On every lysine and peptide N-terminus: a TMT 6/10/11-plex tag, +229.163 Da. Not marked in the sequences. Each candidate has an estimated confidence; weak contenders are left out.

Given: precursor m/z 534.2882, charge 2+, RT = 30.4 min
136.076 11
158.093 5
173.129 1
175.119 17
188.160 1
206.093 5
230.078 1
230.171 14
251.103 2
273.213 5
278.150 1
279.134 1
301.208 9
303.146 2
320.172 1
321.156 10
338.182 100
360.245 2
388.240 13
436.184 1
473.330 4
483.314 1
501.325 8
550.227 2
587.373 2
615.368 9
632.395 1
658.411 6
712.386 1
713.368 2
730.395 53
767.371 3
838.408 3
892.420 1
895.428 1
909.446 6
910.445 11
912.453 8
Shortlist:
  ASINDYR [0.99]
Modified residues: only the fixed ones; Precursor mass error: +0.8 ppm; Species: Drosophila melanogaster; Residues whose order the peaks leave open: none
Assignments: 136.076: imm Y, 158.093: y(1)-NH3, 175.119: y(1), 230.078: int. ND, 230.171: tag ion, 273.213: a(1), 301.208: b(1), 320.172: y(2)-H2O, 321.156: y(2)-NH3, 338.182: y(2), 360.245: a(2), 388.240: b(2), 436.184: y(3)-NH3, 473.330: a(3), 483.314: b(3)-H2O, 501.325: b(3), 550.227: y(4)-NH3, 587.373: a(4), 615.368: b(4), 712.386: b(5)-H2O, 713.368: b(5)-NH3, 730.395: b(5), 767.371: y(6)

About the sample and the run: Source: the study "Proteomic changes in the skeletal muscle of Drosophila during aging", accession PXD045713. Sample species: Drosophila melanogaster. Peptides were generated by digestion with trypsin. Instrument: Orbitrap Fusion; fragmentation: HCD.